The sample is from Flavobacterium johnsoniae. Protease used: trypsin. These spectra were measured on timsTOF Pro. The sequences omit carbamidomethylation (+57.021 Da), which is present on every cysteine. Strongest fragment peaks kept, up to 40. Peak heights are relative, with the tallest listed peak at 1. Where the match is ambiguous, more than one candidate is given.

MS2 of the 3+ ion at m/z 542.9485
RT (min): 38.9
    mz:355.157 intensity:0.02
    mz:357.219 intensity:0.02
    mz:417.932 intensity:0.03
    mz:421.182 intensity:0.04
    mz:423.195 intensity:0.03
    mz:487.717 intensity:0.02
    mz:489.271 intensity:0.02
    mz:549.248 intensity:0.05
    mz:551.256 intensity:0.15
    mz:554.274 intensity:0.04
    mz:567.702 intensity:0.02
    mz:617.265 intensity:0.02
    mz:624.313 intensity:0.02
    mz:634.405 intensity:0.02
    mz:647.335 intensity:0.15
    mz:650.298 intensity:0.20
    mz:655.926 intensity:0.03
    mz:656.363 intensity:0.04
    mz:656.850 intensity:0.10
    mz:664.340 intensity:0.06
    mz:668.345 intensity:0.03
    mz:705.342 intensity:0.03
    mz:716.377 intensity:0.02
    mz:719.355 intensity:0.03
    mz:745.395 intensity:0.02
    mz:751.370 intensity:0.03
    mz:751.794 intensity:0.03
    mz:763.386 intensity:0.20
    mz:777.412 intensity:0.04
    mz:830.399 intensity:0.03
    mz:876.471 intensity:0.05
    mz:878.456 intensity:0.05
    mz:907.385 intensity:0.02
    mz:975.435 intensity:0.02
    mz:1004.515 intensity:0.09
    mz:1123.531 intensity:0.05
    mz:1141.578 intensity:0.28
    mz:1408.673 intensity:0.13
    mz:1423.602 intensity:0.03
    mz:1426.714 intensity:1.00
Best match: TVDGIHQILTQMDR (almost certain)
Modified residues: none; Explained intensity: 70%; Protein: Acyl carrier protein phosphodiesterase (SAMN05444388_11429, A0A1M5UK53); Organism: Flavobacterium johnsoniae
Peak labels: 1426.714 y12, 1141.578 y9, 763.386 y6, 650.298 y5, 647.335 y11-H2O²⁺, 1408.673 y12-H2O, 1004.515 y8, 549.248 y4, 876.471 y7, 421.182 y3, 751.370 b7, 705.342 y12-NH3²⁺, 489.271 b9²⁺, 355.157 b4-H2O